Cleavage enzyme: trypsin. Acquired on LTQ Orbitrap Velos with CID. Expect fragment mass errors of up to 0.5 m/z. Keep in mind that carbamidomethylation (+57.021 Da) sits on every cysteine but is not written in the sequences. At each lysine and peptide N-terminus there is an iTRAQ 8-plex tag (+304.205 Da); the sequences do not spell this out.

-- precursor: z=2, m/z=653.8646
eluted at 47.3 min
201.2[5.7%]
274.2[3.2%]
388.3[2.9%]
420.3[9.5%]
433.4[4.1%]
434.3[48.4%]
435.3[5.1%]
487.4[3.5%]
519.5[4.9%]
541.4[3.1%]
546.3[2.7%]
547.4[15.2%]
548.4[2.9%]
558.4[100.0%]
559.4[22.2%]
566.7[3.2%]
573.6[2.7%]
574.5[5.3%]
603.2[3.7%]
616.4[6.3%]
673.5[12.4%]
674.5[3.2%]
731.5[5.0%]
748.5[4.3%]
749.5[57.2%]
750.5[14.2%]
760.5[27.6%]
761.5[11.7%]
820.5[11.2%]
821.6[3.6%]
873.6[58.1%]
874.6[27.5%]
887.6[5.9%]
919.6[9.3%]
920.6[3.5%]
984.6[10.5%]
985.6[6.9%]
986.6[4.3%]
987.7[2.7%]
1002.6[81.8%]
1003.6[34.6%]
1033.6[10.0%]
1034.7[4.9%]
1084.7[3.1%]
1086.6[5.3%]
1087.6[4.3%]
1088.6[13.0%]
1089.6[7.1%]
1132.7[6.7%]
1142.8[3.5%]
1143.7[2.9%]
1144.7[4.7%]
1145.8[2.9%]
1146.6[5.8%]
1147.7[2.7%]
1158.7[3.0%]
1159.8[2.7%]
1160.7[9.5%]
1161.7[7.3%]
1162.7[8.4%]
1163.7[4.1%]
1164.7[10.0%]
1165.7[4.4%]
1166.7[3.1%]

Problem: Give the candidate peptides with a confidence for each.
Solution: ELSDAVNVR
Est. probability: 0.99

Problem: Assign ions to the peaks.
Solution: y2 = 274.2 | y3 = 388.3 | b1 = 434.3 | b1 iso1 = 435.3 | y4 = 487.4 | a2 = 519.5 | y5-NH3 = 541.4 | b2 = 547.4 | b2 iso1 = 548.4 | y5 = 558.4 | y5 iso1 = 559.4 | b3-H2O = 616.4 | y6 = 673.5 | y6 iso1 = 674.5 | b4-H2O = 731.5 | b4 = 749.5 | b4 iso1 = 750.5 | y7 = 760.5 | y7 iso1 = 761.5 | b5 = 820.5 | b5 iso1 = 821.6 | y8 = 873.6 | y8 iso1 = 874.6 | b6 = 919.6 | b6 iso1 = 920.6 | b7 = 1033.6 | b7 iso1 = 1034.7 | b8 = 1132.7